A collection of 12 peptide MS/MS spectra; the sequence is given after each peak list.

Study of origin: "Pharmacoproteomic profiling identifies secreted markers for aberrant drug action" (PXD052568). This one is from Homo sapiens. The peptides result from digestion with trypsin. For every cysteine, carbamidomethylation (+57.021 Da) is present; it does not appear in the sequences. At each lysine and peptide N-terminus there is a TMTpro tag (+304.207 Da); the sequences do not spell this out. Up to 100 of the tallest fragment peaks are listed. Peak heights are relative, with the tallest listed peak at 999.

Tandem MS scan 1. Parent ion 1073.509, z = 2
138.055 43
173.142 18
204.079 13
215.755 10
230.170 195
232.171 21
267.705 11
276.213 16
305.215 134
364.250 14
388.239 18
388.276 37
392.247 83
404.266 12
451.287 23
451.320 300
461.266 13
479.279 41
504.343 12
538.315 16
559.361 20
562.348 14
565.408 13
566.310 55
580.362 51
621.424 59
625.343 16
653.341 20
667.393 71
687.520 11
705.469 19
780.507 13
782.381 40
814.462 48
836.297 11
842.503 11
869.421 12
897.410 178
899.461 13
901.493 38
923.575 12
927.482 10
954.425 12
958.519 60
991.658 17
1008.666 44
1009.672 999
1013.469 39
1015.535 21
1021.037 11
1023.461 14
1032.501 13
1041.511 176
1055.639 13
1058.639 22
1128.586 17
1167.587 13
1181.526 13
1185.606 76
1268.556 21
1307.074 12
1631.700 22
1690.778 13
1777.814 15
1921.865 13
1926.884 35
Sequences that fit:
* SSSSEDGSM(+15.99)GSFSEK [very strong]
Explained intensity: 46%; Backbone bonds with an ion: 13 of 14
Labelled peaks: y1 451.320; y2 580.362; y3 667.393; y4 814.462; y5 901.493; y6 958.519; b1 392.247; b2 479.279; b3 566.310; b4 653.341; b5 782.381; b6 897.410; b7 954.425; y2-H2O 562.348; y8-CH4SO 1128.586; y9-CH4SO 1185.606; y14-CH4SO 1690.778; b2-H2O 461.266; b8-H2O 1023.461; b10-CH4SO 1181.526; b11-CH4SO 1268.556; b14-CH4SO 1631.700; a1 364.250; a2 451.287; a3 538.315; a4 625.343; a6 869.421; p-CH4SO^2 1041.511; cleaved tag 305.215

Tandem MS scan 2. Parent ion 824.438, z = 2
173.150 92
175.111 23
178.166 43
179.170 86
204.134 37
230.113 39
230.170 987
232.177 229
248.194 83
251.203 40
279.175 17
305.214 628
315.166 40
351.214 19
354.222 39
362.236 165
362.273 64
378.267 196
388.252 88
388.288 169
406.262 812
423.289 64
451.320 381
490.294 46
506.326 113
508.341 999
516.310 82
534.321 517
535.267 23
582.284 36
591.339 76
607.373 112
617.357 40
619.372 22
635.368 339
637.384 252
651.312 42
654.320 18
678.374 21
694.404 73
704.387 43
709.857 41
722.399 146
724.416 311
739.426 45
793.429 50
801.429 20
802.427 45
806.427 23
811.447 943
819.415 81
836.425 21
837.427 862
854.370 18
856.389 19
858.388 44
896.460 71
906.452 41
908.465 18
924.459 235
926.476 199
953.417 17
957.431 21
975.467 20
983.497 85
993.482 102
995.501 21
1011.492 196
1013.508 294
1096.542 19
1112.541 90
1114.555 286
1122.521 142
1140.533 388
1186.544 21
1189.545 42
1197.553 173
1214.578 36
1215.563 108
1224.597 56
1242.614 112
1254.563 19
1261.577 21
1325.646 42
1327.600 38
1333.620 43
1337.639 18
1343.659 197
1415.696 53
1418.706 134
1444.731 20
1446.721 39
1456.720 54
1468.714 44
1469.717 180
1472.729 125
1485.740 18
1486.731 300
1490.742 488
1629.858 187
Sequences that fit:
* TQTSDSSEGK [very strong]
Explained intensity: 65%; Backbone bonds with an ion: 9 of 9
Labelled peaks: y1 451.320; y2 508.341; y3 637.384; y4 724.416; y5 811.447; y6 926.476; y7 1013.508; y8 1114.555; y9 1242.614; b1 406.262; b2 534.321; b3 635.368; b4 722.399; b5 837.427; b6 924.459; b7 1011.492; b8 1140.533; b9 1197.553; y3-H2O 619.372; y5-H2O 793.429; y6-H2O 908.465; y7-H2O 995.501; y8-H2O 1096.542; y9-H2O 1224.597; b2-H2O 516.310; b3-H2O 617.357; b4-H2O 704.387; b5-H2O 819.415; b6-H2O 906.452; b7-H2O 993.482; b8-H2O 1122.521; a1 378.267; a2 506.326; a3 607.373; a4 694.404; a6 896.460; a7 983.497; a8 1112.541; internal QT 230.113; cleaved tag 305.214

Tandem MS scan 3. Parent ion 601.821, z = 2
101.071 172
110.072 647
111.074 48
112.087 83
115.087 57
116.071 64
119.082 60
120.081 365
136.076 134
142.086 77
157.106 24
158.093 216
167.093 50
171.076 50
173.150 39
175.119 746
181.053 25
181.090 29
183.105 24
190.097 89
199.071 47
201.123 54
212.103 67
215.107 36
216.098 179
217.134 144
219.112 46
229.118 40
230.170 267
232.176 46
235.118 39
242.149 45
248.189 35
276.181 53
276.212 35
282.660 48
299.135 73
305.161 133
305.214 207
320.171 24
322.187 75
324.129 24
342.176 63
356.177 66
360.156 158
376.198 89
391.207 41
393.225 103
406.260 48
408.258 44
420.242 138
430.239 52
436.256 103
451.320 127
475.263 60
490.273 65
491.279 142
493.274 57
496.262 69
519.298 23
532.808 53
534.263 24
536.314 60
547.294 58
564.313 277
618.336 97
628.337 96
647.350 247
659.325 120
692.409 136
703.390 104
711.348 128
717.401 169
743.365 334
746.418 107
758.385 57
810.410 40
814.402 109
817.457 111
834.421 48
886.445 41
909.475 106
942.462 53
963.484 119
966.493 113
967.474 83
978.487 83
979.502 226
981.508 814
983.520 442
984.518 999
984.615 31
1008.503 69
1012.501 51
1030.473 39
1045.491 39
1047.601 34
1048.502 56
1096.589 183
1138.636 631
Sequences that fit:
* MGAM(+15.99)VAFR [very strong]
Explained intensity: 27%; Backbone bonds with an ion: 7 of 7
Labelled peaks: y1 175.119; y2 322.187; y3 393.225; y5^2 320.171; b1 436.256; b2 493.274; b3 564.313; b4 711.348; b5 810.410; y1-NH3 158.093; y2-NH3 305.161; y3-NH3 376.198; y7-CH4SO 703.390; b2-H2O 475.263; b4-CH4SO 647.350; b5-CH4SO 746.418; b6-CH4SO 817.457; a1 408.258; a3 536.314; immonium R-NH3 112.087; immonium F 120.081; cleaved tag 305.214

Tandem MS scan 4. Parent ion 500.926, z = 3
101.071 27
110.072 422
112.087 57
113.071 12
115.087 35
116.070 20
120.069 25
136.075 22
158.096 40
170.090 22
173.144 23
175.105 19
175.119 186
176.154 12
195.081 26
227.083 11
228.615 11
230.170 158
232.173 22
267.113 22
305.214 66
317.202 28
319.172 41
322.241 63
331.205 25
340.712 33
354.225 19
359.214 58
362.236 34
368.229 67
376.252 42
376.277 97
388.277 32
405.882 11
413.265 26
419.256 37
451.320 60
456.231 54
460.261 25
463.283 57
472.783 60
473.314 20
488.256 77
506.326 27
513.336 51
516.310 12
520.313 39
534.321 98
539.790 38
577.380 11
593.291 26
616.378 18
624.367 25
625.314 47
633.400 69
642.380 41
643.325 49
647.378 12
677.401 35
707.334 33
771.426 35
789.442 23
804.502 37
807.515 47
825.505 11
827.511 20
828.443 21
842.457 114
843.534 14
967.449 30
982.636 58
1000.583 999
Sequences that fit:
* ASAPYNHHGSR [very strong]
Explained intensity: 28%; Backbone bonds with an ion: 8 of 10
Labelled peaks: y1 175.119; y3 319.172; y4 456.231; y5 593.291; y6 707.334; y8 967.449; b1 376.252; b2 463.283; b3 534.321; b3-H2O 516.310; a3 506.326; immonium H 110.072; immonium R-NH3 112.087; immonium Y 136.075; cleaved tag 305.214

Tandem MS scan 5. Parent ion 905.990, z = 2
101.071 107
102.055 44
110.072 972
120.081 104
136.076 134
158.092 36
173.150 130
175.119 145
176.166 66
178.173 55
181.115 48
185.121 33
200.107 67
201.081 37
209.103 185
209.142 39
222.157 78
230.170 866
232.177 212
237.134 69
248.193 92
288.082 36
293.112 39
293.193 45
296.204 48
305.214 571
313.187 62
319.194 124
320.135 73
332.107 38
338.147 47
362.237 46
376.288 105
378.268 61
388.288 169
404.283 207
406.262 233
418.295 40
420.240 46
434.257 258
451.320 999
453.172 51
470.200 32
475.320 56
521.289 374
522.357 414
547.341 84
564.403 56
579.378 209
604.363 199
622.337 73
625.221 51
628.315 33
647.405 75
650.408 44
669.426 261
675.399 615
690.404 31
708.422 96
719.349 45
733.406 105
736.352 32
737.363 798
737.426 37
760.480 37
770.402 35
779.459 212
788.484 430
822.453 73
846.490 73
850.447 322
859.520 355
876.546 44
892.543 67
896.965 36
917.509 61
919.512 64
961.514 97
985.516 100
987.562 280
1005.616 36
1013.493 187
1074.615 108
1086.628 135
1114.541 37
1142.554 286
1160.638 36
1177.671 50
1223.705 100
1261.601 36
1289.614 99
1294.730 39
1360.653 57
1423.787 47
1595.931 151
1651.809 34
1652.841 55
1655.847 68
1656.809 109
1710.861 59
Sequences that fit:
* TDTDLYEFAK [very strong]
Explained intensity: 35%; Backbone bonds with an ion: 8 of 9
Labelled peaks: y1 451.320; y2 522.357; y3 669.426; y6 1074.615; b1 406.262; b2 521.289; b3 622.337; b4 737.363; b5 850.447; b7 1142.554; b8 1289.614; b9 1360.653; b4-H2O 719.349; a1 378.268; a5 822.453; internal DTD 332.107; immonium E 102.055; immonium F 120.081; immonium Y 136.076; cleaved tag 305.214

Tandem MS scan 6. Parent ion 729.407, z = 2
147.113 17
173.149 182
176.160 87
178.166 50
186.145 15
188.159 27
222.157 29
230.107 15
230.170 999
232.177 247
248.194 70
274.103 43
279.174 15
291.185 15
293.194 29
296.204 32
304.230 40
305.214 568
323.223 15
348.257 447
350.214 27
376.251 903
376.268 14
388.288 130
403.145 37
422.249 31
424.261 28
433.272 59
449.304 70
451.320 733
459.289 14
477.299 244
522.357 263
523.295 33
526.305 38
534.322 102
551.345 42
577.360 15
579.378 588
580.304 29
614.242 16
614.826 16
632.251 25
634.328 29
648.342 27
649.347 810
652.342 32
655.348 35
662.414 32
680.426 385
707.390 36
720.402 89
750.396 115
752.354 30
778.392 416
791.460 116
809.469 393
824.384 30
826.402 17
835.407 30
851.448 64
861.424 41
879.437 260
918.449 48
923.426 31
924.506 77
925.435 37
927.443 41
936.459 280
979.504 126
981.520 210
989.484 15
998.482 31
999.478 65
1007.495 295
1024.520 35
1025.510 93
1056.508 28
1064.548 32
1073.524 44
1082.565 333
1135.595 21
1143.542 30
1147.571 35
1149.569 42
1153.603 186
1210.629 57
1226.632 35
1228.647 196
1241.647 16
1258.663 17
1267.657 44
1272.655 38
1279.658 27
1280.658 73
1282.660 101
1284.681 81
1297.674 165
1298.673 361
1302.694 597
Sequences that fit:
* ATGDETGAK [very strong]
Explained intensity: 61%; Backbone bonds with an ion: 8 of 8
Labelled peaks: y1 451.320; y2 522.357; y3 579.378; y4 680.426; y5 809.469; y7 981.520; y8 1082.565; b1 376.251; b2 477.299; b3 534.322; b4 649.347; b5 778.392; b6 879.437; b7 936.459; b8 1007.495; y4-H2O 662.414; y5-H2O 791.460; y8-H2O 1064.548; b2-H2O 459.289; b6-H2O 861.424; b7-H2O 918.449; b8-H2O 989.484; a1 348.257; a2 449.304; a5 750.396; a6 851.448; a8 979.504; p-H2O^2 720.402; internal TGD 274.103; internal TGDE 403.145; cleaved tag 305.214

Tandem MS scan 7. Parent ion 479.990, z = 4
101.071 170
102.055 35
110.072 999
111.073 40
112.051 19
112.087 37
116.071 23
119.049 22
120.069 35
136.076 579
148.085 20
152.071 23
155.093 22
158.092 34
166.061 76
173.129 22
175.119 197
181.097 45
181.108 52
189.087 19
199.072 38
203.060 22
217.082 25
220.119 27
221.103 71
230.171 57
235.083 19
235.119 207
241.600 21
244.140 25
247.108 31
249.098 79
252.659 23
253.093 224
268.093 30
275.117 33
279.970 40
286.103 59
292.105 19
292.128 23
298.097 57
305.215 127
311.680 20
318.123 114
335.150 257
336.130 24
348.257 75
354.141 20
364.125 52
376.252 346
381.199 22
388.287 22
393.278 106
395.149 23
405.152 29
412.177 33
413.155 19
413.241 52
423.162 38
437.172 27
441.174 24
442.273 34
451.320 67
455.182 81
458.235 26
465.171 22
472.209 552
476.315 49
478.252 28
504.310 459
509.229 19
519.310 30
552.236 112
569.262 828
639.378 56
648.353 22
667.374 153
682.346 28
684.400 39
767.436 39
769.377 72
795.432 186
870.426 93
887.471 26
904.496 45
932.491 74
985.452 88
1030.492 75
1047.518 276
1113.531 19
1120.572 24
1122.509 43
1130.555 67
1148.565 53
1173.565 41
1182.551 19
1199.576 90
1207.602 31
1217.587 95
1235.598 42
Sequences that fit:
* AQYQHDTSLPHCR [very strong]
Explained intensity: 80%; Backbone bonds with an ion: 12 of 12
Labelled peaks: y1 175.119; y2 335.150; y3 472.209; y4 569.262; y5 682.346; y6 769.377; y7 870.426; y8 985.452; y9 1122.509; b1 376.252; b2 504.310; b3 667.374; b4 795.432; b5 932.491; b6 1047.518; b7 1148.565; b8 1235.598; y1-NH3 158.092; y2-NH3 318.123; y3-NH3 455.182; y4-NH3 552.236; b5-NH3^2 458.235; b6-NH3 1030.492; b7-H2O 1130.555; b8-H2O 1217.587; a1 348.257; a2 476.315; a3 639.378; a4 767.436; a5 904.496; a7 1120.572; a8 1207.602; internal TS 189.087; internal DT-H2O 199.072; internal DT 217.082; internal PH 235.119; internal HD 253.093; internal QY 292.128; internal HC 298.097; internal HDT-H2O 336.130; internal HDT 354.141; internal PHC 395.149; internal HDTS 441.174; immonium Q 101.071; immonium H 110.072; immonium R-NH3 112.087; immonium Y 136.076; cleaved tag 305.215

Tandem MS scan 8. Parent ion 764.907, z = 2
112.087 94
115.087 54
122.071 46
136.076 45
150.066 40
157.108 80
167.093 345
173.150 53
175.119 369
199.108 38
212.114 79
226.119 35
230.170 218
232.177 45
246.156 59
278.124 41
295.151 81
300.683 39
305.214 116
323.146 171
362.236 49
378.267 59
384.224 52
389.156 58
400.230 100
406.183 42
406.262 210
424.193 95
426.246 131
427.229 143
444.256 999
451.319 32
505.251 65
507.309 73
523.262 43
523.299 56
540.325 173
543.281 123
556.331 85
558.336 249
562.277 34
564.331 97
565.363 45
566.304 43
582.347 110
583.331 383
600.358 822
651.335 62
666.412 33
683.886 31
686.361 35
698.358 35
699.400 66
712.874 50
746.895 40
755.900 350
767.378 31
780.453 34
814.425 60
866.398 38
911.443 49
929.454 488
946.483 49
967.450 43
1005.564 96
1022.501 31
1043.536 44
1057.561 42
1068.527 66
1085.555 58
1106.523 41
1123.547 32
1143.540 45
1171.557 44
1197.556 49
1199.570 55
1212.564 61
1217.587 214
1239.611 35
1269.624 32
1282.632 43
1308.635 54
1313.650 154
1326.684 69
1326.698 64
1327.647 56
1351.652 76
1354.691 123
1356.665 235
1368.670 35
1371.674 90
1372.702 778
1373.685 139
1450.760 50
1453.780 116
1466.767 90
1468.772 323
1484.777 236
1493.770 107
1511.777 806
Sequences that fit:
* TTGYSDRPTAR [very strong]
Explained intensity: 44%; Backbone bonds with an ion: 8 of 10
Labelled peaks: y1 175.119; y2 246.156; y4 444.256; y5 600.358; y5^2 300.683; y9 1022.501; y10 1123.547; y10^2 562.277; b1 406.262; b2 507.309; b3 564.331; b5 814.425; b6 929.454; b7 1085.555; b7^2 543.281; b10 1354.691; y1-H2O 157.108; y4-H2O 426.246; y4-NH3 427.229; y5-H2O 582.347; y5-NH3 583.331; y6-NH3 698.358; y10-NH3 1106.523; b6-H2O 911.443; b7-NH3 1068.527; a1 378.267; a7 1057.561; a10 1326.698; p-H2O^2 755.900; internal PT 199.108; immonium R-NH3 112.087; immonium Y 136.076; cleaved tag 305.214

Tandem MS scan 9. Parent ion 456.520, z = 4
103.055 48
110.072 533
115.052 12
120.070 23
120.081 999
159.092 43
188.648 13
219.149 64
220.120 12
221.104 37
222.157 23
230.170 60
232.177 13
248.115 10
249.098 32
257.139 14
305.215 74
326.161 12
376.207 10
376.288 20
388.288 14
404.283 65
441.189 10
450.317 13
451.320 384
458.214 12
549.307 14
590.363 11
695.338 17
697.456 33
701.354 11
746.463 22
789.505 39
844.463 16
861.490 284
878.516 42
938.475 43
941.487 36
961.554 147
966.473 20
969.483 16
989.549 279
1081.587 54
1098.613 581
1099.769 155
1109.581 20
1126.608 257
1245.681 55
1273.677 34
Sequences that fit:
* VWRDQHFVK [very strong]
Explained intensity: 82%; Backbone bonds with an ion: 8 of 8
Labelled peaks: y1 451.320; y3 697.456; b1 404.283; b2 590.363; b3 746.463; b4 861.490; b5 989.549; b6 1126.608; b6^3 376.207; b7 1273.677; b4-NH3 844.463; b6-NH3 1109.581; a1 376.288; a5 961.554; a6 1098.613; a7 1245.681; internal WRD 458.214; immonium H 110.072; immonium F 120.081; immonium W 159.092; cleaved tag 305.215

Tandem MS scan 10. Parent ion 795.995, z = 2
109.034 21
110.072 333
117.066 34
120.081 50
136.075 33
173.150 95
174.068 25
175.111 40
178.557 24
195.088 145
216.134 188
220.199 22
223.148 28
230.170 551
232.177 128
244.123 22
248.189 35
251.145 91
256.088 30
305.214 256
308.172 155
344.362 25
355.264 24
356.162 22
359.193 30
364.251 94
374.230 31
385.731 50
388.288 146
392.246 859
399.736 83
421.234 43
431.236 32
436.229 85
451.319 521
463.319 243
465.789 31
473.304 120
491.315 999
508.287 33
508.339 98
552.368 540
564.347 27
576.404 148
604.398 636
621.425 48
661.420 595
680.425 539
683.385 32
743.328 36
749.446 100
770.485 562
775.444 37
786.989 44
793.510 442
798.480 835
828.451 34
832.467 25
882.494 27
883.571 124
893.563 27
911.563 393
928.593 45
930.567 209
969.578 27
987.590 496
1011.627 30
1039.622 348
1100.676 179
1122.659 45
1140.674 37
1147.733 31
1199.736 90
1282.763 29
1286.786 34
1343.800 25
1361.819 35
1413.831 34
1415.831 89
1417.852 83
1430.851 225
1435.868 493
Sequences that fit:
* SVIGHLQTK [very strong]
Explained intensity: 74%; Backbone bonds with an ion: 8 of 8
Labelled peaks: y1 451.319; y2 552.368; y3 680.425; y4 793.510; y5 930.567; y5^2 465.789; y6 987.590; y7 1100.676; y8 1199.736; b1 392.246; b2 491.315; b3 604.398; b4 661.420; b5 798.480; b6 911.563; b7 1039.622; b8 1140.674; y6-H2O 969.578; b2-H2O 473.304; b8-H2O 1122.659; a1 364.251; a2 463.319; a3 576.404; a5 770.485; a6 883.571; a7 1011.627; p-H2O^2 786.989; internal GH 195.088; internal IGH 308.172; internal GHLQ 436.229; immonium H 110.072; cleaved tag 305.214

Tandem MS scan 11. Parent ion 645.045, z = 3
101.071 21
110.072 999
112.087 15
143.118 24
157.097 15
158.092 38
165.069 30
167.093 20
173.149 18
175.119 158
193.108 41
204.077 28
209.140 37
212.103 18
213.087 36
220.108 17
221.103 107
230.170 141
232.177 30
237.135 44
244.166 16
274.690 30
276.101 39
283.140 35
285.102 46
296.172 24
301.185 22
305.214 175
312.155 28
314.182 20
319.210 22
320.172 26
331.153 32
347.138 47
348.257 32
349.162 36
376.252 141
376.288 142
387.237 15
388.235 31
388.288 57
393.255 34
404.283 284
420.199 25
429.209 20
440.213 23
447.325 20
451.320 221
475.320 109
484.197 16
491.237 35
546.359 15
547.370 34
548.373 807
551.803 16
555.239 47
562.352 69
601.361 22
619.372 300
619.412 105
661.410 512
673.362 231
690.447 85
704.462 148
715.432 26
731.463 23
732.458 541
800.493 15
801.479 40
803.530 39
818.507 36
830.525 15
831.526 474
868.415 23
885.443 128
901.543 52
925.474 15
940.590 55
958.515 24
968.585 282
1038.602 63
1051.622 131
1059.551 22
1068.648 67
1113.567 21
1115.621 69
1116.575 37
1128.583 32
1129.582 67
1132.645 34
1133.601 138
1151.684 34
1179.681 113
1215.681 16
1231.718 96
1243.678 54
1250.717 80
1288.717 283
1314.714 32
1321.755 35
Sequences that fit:
* AVSGIVHM(+15.99)QAAPK [very strong]
Explained intensity: 61%; Backbone bonds with an ion: 12 of 12
Labelled peaks: y1 451.320; y2 548.373; y2^2 274.690; y3 619.412; y4 690.447; y5 818.507; y7^2 551.803; b1 376.252; b2 475.320; b3 562.352; b4 619.372; b5 732.458; b6 831.526; b7 968.585; b8 1115.621; b9 1243.678; b10 1314.714; y5-NH3 801.479; y6-CH4SO 901.543; y7-CH4SO 1038.602; b4-H2O 601.361; b8-CH4SO 1051.622; b9-CH4SO 1179.681; b10-CH4SO 1250.717; b11-CH4SO 1321.755; a1 348.257; a2 447.325; a5 704.462; a6 803.530; a7 940.590; a9 1215.681; internal VH-CO 209.140; internal VH 237.135; internal M(+15.99)Q 276.101; internal HM(+15.99) 285.102; internal M(+15.99)QA 347.138; internal HM(+15.99)QA 484.197; immonium Q 101.071; immonium H 110.072; cleaved tag 305.214

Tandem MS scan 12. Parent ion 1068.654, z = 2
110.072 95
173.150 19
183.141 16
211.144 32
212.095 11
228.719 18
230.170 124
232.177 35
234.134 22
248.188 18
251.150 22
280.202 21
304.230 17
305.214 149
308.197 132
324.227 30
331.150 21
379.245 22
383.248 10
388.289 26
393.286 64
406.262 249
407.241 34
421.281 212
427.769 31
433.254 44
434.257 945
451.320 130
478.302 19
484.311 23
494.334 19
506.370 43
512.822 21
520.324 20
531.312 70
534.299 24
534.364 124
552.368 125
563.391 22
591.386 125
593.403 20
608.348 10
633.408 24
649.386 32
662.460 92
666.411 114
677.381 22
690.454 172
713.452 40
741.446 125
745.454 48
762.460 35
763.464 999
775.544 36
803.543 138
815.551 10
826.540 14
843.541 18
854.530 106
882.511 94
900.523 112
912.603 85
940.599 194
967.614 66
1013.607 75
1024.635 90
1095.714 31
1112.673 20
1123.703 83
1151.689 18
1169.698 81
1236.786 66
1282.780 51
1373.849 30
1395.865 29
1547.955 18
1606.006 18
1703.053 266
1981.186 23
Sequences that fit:
* EPPLLLGVLHPNTK [very strong]
Explained intensity: 77%; Backbone bonds with an ion: 12 of 13
Labelled peaks: y1 451.320; y2 552.368; y3 666.411; y4 763.464; y5 900.523; y6 1013.607; y7 1112.673; y8 1169.698; y9 1282.780; y10 1395.865; y12 1606.006; y13 1703.053; b1 434.257; b2 531.312; b4 741.446; b5 854.530; b6 967.614; b7 1024.635; b8 1123.703; b9 1236.786; b10 1373.849; y3-NH3 649.386; y4-H2O 745.454; y5-H2O 882.511; y8-H2O 1151.689; a1 406.262; a4 713.452; a5 826.540; a8 1095.714; internal PL 211.144; internal LH 251.150; internal PPL 308.197; internal PLL 324.227; internal GVLH 407.241; internal PPLL 421.281; internal PLLLG 494.334; internal PPLLL 534.364; internal PPLLLG 591.386; internal PLLLGV 593.403; immonium H 110.072; cleaved tag 305.214